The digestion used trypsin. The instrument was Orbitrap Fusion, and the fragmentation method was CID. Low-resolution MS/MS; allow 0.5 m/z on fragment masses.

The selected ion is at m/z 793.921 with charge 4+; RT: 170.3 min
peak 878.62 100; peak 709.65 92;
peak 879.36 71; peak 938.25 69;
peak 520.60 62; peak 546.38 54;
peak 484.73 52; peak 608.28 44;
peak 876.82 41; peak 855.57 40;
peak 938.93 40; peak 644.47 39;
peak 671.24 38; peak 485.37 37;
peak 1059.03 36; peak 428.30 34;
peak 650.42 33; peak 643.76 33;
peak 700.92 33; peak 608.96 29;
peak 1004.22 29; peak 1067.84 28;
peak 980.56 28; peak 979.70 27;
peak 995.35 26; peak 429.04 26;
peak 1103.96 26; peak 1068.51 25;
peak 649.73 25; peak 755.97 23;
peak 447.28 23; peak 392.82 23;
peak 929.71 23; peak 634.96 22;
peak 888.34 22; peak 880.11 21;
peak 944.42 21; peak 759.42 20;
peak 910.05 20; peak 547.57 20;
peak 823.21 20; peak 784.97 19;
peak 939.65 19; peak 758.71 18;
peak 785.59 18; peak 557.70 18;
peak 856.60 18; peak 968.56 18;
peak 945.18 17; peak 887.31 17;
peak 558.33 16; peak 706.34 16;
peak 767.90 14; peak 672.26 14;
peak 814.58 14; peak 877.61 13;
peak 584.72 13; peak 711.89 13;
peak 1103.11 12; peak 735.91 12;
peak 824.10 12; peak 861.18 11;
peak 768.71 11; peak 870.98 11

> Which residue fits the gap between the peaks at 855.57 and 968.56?
Between the peaks lies a gap of 112.99, matching leucine or isoleucine (L/I), for which the residue mass is 113.08.

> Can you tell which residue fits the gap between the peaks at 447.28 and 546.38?
Measured gap 99.10 versus residue mass 99.07: a match to valine (V).

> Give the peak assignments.
447.28 y2, 546.38 y3, 547.57 y3 iso1, 608.28 y9++, 671.24 b5, 672.26 b5 iso1, 709.65 y11++, 735.91 y18+++, 823.21 y13++, 855.57 b7, 856.60 b7 iso1, 878.62 b15++, 887.31 y14++, 938.25 y15++, 968.56 b8, 979.70 b17++, 1067.84 y17++, 1103.11 y18++

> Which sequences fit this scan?
[+229.1629]-GEAIALAIAQMTEQVMATC[+57.0215]DHGVVAK[+229.1629]
Chance of being right: 99%